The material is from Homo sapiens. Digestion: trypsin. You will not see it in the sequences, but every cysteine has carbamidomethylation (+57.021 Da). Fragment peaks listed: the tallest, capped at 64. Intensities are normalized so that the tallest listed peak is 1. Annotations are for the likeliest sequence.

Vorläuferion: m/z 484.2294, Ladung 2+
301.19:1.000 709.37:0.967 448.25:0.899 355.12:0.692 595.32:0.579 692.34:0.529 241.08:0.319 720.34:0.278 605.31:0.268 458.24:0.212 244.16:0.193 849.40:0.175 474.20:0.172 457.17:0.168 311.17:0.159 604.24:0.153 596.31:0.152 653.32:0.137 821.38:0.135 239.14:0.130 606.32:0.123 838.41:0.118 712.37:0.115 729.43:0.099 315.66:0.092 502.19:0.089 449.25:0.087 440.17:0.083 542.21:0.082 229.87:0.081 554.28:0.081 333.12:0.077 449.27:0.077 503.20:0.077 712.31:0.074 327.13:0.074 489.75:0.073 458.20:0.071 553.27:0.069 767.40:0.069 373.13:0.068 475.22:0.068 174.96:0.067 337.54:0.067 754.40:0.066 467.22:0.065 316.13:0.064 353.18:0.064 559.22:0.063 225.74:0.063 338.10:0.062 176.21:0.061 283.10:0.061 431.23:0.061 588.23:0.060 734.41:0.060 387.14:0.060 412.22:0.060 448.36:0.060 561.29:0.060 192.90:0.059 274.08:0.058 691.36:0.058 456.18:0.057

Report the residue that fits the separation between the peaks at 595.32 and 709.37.
The step is 114.05; asparagine (N) has residue mass 114.04 and matches it.

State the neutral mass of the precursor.
The value is 966.444 Da, the product of (m/z − 1.00728) and 2.

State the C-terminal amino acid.
Residue: lysine (K).

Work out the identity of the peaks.
m/z 241.08: b2-H2O
m/z 244.16: y2
m/z 301.19: y3
m/z 355.12: b3-H2O
m/z 373.13: b3
m/z 431.23: y4-NH3
m/z 448.25: y4
m/z 475.22: prec-H2O++
m/z 502.19: b4-H2O
m/z 595.32: y5
m/z 692.34: y6-NH3
m/z 709.37: y6
m/z 821.38: y7-NH3
m/z 838.41: y7

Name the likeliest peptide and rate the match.
EENFFGPK (very strong, 99%)

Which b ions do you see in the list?
b3.